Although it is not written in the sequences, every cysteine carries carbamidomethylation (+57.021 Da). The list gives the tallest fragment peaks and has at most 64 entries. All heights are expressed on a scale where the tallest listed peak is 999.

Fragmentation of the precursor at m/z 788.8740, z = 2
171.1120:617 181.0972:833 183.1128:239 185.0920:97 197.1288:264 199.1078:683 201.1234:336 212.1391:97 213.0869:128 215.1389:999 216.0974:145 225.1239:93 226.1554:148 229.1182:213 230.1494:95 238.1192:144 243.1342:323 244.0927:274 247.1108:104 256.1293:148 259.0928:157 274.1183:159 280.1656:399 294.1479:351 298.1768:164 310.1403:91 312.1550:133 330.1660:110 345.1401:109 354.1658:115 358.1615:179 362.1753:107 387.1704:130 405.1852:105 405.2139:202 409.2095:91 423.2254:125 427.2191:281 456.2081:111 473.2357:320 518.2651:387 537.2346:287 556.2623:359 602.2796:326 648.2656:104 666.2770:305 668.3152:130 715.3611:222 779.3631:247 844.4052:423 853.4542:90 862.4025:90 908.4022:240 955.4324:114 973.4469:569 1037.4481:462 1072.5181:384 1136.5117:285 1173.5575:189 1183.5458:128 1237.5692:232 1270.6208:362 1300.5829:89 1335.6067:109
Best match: ELPTVEEIENEM[+15.9949]K
Posterior probability: 99%
Other possibilities: -
Modifications: oxidation on M12; Chemical formula: C66H109N15O27S; Mass error: -0.2 ppm; Backbone bonds with an ion: 9 of 12; Protein match: 26S rRNA (cytosine-C(5))-methyltransferase nsun-1 (nsun-1, Q9TYV5); Residues: 139-151; Neutral mass: 1575.733 Da; Cleavage: one end was not made by the enzyme; Order not fixed by the main ion series: E1-L2, N10-E11, M12-K13
Peak assignments:
171.1120 617 unassigned
181.0972 833 unassigned
183.1128 239 unassigned
185.0920 97 unassigned
197.1288 264 unassigned
199.1078 683 unassigned
201.1234 336 unassigned
212.1391 97 unassigned
213.0869 128 unassigned
215.1389 999 a2
216.0974 145 unassigned
225.1239 93 b2-H2O
226.1554 148 unassigned
229.1182 213 unassigned
230.1494 95 y2-CH4SO
238.1192 144 unassigned
243.1342 323 b2
244.0927 274 unassigned
247.1108 104 unassigned
256.1293 148 unassigned
259.0928 157 unassigned
274.1183 159 unassigned
280.1656 399 PTV-H2O internal
294.1479 351 y2
298.1768 164 PTV internal
310.1403 91 unassigned
312.1550 133 TVE-H2O internal
330.1660 110 TVE internal
345.1401 109 unassigned
354.1658 115 unassigned
358.1615 179 VEE internal
362.1753 107 unassigned
387.1704 130 unassigned
405.1852 105 y3-H2O
405.2139 202 unassigned
409.2095 91 unassigned
423.2254 125 b4-H2O
427.2191 281 PTVE internal
456.2081 111 unassigned
473.2357 320 y4-CH4SO
518.2651 387 unassigned
537.2346 287 y4
556.2623 359 PTVEE internal
602.2796 326 y5-CH4SO
648.2656 104 y5-H2O
666.2770 305 y5
668.3152 130 unassigned
715.3611 222 y6-CH4SO
779.3631 247 y6
844.4052 423 y7-CH4SO
853.4542 90 unassigned
862.4025 90 unassigned
908.4022 240 y7
955.4324 114 unassigned
973.4469 569 y8-CH4SO
1037.4481 462 y8
1072.5181 384 y9-CH4SO
1136.5117 285 y9
1173.5575 189 y10-CH4SO
1183.5458 128 unassigned
1237.5692 232 y10
1270.6208 362 y11-CH4SO
1300.5829 89 unassigned
1335.6067 109 unassigned

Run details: Taxonomy: Caenorhabditis elegans. Sample conditions: strain: syp-4::ha(ie29); gfp::cosa-1(meIs8); genotype: HA-tagged SYP-4, GFP-tagged COSA-1; material: meiotic nuclei from germline; time: young adult (48 hours after L1); medium: peptone-enriched nematode growth medium with E. coli OP50; treatment: bait: anti-HA antibody (SYP-4::HA); extract: anti-HA immunoprecipitation, in-gel digestion. The sample was digested using chymotrypsin.